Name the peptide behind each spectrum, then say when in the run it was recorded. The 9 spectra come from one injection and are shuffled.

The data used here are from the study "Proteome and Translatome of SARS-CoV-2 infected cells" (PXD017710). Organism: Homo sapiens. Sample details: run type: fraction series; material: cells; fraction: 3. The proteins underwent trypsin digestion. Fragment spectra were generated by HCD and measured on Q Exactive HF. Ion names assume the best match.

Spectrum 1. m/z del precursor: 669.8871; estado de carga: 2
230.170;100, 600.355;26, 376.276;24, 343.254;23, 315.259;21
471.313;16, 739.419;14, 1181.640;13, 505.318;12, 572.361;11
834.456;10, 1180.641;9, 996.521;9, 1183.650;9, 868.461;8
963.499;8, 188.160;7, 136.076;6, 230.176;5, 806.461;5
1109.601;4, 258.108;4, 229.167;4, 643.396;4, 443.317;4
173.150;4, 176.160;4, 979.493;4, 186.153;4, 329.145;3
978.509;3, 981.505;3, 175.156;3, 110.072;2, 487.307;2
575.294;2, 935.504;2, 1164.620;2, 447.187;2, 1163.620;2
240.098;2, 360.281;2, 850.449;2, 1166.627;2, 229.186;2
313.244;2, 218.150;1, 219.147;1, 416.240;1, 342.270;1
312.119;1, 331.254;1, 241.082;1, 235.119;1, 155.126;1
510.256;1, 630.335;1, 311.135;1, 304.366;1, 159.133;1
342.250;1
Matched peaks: {"376.28": "y1", "505.32": "y2", "739.42": "y4", "868.46": "y5", "996.52": "y6", "343.25": "b1", "471.31": "b2", "600.36": "b3", "834.46": "b5", "963.50": "b6", "487.31": "y2-H2O", "850.45": "y5-H2O", "978.51": "y6-H2O", "979.49": "y6-NH3", "315.26": "a1", "443.32": "a2", "572.36": "a3", "806.46": "a5", "935.50": "a6", "240.10": "int. QE-H2O", "258.11": "int. QE", "311.14": "int. QEA-H2O", "329.15": "int. QEA", "136.08": "Imm-Y", "230.17": "cleaved tag"}
Best hit: (tmt)-IQEAYEK(tmt), probability 98%
RT: 42.4 min

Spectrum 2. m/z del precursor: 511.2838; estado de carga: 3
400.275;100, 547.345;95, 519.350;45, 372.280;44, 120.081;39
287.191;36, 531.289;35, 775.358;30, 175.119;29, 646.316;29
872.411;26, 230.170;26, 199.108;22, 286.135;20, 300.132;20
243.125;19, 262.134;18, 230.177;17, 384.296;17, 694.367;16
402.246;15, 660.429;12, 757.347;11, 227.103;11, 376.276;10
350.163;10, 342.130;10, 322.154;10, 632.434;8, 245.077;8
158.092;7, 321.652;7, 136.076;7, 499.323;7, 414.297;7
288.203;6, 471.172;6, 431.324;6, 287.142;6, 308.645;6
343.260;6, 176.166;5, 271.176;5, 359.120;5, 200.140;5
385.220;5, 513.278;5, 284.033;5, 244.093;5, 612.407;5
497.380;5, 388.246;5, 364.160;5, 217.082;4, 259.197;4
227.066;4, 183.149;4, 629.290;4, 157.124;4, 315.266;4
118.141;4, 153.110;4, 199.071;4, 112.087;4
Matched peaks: {"175.12": "y1", "288.20": "y2", "402.25": "y3", "531.29": "y4", "646.32": "y5", "775.36": "y6", "872.41": "y7", "287.19": "b1", "400.28": "b2", "547.35": "b3", "660.43": "b4", "158.09": "y1-NH3", "271.18": "y2-NH3", "385.22": "y3-NH3", "513.28": "y4-H2O", "629.29": "y5-NH3", "757.35": "y6-H2O", "259.20": "a1", "372.28": "a2", "519.35": "a3", "632.43": "a4", "199.11": "int. PE-CO", "217.08": "int. ED-CO", "227.07": "int. ED-H2O", "227.10": "int. PE", "244.09": "int. EN", "245.08": "int. ED", "342.13": "int. PED", "359.12": "int. DEN", "471.17": "int. PEDE", "112.09": "Imm-R-NH3", "120.08": "Imm-F", "230.17": "cleaved tag"}
Best hit: (tmt)-GLFLPEDENLR, probability 99%
RT: 88.8 min

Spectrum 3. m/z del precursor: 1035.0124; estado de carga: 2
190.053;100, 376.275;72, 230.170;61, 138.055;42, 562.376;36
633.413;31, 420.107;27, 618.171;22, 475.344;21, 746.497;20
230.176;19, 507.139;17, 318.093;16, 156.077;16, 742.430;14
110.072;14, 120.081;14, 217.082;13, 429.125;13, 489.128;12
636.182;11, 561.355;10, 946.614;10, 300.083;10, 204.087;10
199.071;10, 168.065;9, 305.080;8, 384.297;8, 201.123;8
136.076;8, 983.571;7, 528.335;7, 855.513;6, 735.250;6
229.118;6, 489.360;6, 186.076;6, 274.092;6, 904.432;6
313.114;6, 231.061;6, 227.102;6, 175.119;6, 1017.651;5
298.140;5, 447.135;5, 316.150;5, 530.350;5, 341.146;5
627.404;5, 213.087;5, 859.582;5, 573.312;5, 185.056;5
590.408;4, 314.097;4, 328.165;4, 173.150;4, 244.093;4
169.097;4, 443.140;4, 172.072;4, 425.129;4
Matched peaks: {"376.28": "y1", "475.34": "y2", "562.38": "y3", "633.41": "y4", "746.50": "y5", "859.58": "y6", "946.61": "y7", "1017.65": "y8", "190.05": "b1", "305.08": "b2", "420.11": "b3", "507.14": "b4", "636.18": "b5", "735.25": "b6", "443.14": "b4-CH4SO", "489.13": "b4-H2O", "618.17": "b5-H2O", "199.07": "int. SE-H2O", "201.12": "int. SI", "217.08": "int. SE", "229.12": "int. EV", "231.06": "int. DD", "298.14": "int. SEV-H2O", "300.08": "int. DDS-H2O", "316.15": "int. SEV", "318.09": "int. DDS", "447.14": "int. DDSE", "230.17": "cleaved tag"}
Best hit: (ac)-M(ox)DDSEVESTASILASVK(tmt), probability 99%
RT: 121.4 min

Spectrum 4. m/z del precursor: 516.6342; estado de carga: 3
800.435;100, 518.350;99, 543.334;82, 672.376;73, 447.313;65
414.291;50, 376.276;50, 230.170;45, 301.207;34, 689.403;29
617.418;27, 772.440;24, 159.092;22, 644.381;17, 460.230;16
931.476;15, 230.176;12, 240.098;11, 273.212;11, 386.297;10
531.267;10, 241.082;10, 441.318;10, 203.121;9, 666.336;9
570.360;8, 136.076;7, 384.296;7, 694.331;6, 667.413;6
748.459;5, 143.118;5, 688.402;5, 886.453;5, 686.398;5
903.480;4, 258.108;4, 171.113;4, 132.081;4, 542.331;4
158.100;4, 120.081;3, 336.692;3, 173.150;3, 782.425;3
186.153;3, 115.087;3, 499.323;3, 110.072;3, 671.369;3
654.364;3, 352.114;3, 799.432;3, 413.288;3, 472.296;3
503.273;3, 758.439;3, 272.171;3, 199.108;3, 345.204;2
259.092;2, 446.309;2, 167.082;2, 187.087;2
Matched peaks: {"376.28": "y1", "447.31": "y2", "518.35": "y3", "617.42": "y4", "748.46": "y5", "301.21": "b1", "414.29": "b2", "543.33": "b3", "672.38": "b4", "800.44": "b5", "931.48": "b6", "654.36": "b4-H2O", "782.43": "b5-H2O", "273.21": "a1", "386.30": "a2", "644.38": "a4", "772.44": "a5", "903.48": "a6", "143.12": "int. VA-CO", "171.11": "int. VA", "240.10": "int. EQ-H2O", "241.08": "int. EE-H2O", "258.11": "int. EQ", "259.09": "int. EE", "230.17": "cleaved tag"}
Best hit: (tmt)-AIEEQMVAAK(tmt), probability 99%
RT: 62.0 min

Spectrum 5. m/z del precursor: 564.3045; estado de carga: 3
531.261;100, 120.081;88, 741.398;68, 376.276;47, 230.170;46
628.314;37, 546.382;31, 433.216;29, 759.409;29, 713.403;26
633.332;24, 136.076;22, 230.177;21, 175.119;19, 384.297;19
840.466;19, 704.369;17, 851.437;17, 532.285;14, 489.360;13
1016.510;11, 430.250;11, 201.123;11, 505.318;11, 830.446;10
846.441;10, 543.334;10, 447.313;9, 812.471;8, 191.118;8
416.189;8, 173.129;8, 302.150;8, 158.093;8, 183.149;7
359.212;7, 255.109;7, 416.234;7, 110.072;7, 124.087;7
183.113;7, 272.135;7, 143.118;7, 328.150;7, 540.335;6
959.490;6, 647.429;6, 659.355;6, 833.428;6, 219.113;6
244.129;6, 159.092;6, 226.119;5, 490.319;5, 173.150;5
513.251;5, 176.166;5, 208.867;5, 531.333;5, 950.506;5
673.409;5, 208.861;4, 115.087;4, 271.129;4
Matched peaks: {"175.12": "y1", "433.22": "y4", "532.29": "y5", "633.33": "y6", "704.37": "y7", "851.44": "y8", "950.51": "y9", "359.21": "b1", "416.23": "b2", "531.26": "b3", "628.31": "b4", "741.40": "b5", "840.47": "b6", "158.09": "y1-NH3", "272.14": "y2-NH3", "416.19": "y4-NH3", "833.43": "y8-H2O", "513.25": "b3-H2O", "713.40": "a5", "812.47": "a6", "173.13": "int. TV-CO", "183.11": "int. TV-H2O", "191.12": "int. FA-CO", "201.12": "int. TV", "219.11": "int. FA", "226.12": "int. VGS-H2O", "244.13": "int. VGS", "120.08": "Imm-F", "230.17": "cleaved tag"}
Best hit: (tmt)-EGDPLVFATVGSNR, probability 99%
RT: 83.0 min

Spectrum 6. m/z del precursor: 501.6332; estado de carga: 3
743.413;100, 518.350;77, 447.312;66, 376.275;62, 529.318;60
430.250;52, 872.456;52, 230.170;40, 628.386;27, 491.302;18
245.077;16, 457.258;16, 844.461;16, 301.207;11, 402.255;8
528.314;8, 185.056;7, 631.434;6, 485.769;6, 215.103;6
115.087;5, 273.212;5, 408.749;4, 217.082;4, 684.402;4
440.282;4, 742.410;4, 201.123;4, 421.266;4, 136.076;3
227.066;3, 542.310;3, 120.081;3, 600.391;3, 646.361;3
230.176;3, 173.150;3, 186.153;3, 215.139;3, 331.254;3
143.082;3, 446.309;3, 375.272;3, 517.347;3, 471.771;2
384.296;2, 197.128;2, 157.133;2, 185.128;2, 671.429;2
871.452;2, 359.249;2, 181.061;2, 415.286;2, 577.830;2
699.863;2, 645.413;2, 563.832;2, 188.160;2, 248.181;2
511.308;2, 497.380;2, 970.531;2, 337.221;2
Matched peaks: {"376.28": "y1", "447.31": "y2", "518.35": "y3", "631.43": "y4", "301.21": "b1", "430.25": "b2", "529.32": "b3", "628.39": "b4", "743.41": "b5", "872.46": "b6", "359.25": "y1-NH3", "528.31": "y8-H2O++", "511.31": "b3-H2O", "273.21": "a1", "402.26": "a2", "600.39": "a4", "844.46": "a6", "115.09": "int. AA-CO", "143.08": "int. AA", "157.13": "int. IA-CO", "185.13": "int. IA", "215.10": "int. VD", "217.08": "int. DE-CO", "227.07": "int. DE-H2O", "245.08": "int. DE", "230.17": "cleaved tag"}
Best hit: (tmt)-AEVVDEIAAK(tmt), probability 99%
RT: 74.6 min

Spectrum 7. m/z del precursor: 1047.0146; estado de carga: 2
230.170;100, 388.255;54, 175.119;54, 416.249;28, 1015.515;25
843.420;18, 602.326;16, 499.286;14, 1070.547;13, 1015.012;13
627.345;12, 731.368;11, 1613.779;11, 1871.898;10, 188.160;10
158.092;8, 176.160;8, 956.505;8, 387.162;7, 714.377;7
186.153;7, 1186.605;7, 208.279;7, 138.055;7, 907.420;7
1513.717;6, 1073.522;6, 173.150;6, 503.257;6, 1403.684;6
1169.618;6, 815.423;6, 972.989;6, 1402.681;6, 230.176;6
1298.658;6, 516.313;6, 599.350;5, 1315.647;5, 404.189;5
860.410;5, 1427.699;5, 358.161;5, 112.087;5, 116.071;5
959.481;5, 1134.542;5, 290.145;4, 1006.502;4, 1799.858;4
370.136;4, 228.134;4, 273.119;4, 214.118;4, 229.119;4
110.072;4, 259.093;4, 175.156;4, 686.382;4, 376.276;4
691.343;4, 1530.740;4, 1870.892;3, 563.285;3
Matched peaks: {"175.12": "y1", "290.15": "y2", "404.19": "y3", "503.26": "y4", "602.33": "y5", "731.37": "y6", "860.41": "y7", "959.48": "y8", "1073.52": "y9", "1186.61": "y10", "1315.65": "y11", "1402.68": "y12", "1530.74": "y13", "416.25": "b1", "563.29": "b2", "691.34": "b3", "907.42": "b5", "1134.54": "b7", "158.09": "y1-NH3", "273.12": "y2-NH3", "387.16": "y3-NH3", "1513.72": "y13-NH3", "1613.78": "y14-CH4SO", "499.29": "b2-CH4SO", "627.35": "b3-CH4SO", "714.38": "b4-CH4SO", "843.42": "b5-CH4SO", "956.51": "b6-CH4SO", "1070.55": "b7-CH4SO", "1169.62": "b8-CH4SO", "1298.66": "b9-CH4SO", "1427.70": "b10-CH4SO", "388.26": "a1", "1015.01": "precursor-CH4SO++", "214.12": "int. NV", "228.13": "int. LN", "229.12": "int. VE", "259.09": "int. EE", "358.16": "int. VEE", "112.09": "Imm-R-NH3", "230.17": "cleaved tag", "1015.52": "precursor-CH4SO++ isotope", "1403.68": "y12 isotope"}
Best hit: (tmt)-WM(ox)QSELNVEEVVNDR, probability 99%
RT: 93.0 min

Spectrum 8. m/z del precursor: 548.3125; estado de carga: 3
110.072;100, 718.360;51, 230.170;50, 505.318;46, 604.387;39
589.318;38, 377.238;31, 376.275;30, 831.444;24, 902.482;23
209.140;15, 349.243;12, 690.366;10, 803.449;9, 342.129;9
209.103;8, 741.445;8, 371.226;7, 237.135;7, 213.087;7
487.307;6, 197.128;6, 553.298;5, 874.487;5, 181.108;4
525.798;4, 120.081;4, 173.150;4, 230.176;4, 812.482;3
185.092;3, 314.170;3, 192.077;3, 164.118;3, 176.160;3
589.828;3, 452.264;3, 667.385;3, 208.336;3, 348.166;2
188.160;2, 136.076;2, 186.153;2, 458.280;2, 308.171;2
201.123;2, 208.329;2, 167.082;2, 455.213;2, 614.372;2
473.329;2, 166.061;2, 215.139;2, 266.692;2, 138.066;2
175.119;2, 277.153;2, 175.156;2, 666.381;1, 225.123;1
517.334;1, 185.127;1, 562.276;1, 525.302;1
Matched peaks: {"376.28": "y1", "505.32": "y2", "604.39": "y3", "741.45": "y4", "371.23": "y4++", "812.48": "y5", "377.24": "b1", "589.32": "b3", "718.36": "b4", "831.44": "b5", "902.48": "b6", "487.31": "y2-H2O", "349.24": "a1", "690.37": "a4", "803.45": "a5", "874.49": "a6", "181.11": "int. AH-CO", "185.09": "int. PD-CO", "185.13": "int. LA", "209.10": "int. AH", "209.14": "int. HV-CO", "213.09": "int. PD", "237.14": "int. HV", "308.17": "int. AHV", "314.17": "int. ELA", "342.13": "int. PDE", "455.21": "int. PDEL", "110.07": "Imm-H", "120.08": "Imm-F", "230.17": "cleaved tag"}
Best hit: (tmt)-FPDELAHVEK(tmt), probability 99%
RT: 73.5 min

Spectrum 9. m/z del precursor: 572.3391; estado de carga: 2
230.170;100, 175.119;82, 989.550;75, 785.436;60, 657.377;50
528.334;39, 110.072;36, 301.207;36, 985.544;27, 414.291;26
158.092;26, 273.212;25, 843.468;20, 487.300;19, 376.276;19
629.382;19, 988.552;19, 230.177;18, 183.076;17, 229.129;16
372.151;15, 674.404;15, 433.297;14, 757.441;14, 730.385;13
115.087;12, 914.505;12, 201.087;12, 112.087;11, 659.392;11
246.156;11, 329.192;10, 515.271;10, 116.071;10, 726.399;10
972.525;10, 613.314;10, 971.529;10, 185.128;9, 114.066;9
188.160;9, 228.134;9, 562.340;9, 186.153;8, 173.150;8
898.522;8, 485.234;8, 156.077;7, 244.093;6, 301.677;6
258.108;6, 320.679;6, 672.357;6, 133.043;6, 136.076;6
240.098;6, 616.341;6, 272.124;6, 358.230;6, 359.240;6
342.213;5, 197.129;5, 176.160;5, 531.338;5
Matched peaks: {"175.12": "y1", "246.16": "y2", "359.24": "y3", "487.30": "y4", "616.34": "y5", "730.39": "y6", "843.47": "y7", "301.21": "b1", "414.29": "b2", "528.33": "b3", "657.38": "b4", "785.44": "b5", "898.52": "b6", "158.09": "y1-NH3", "229.13": "y2-NH3", "342.21": "y3-NH3", "273.21": "a1", "629.38": "a4", "757.44": "a5", "185.13": "int. IA", "228.13": "int. LN", "240.10": "int. EQ-H2O", "244.09": "int. NE", "258.11": "int. EQ", "372.15": "int. NEQ", "485.23": "int. LNEQ", "112.09": "Imm-R-NH3", "230.17": "cleaved tag"}
Best hit: (tmt)-ALNEQIAR, probability 99%
RT: 28.3 min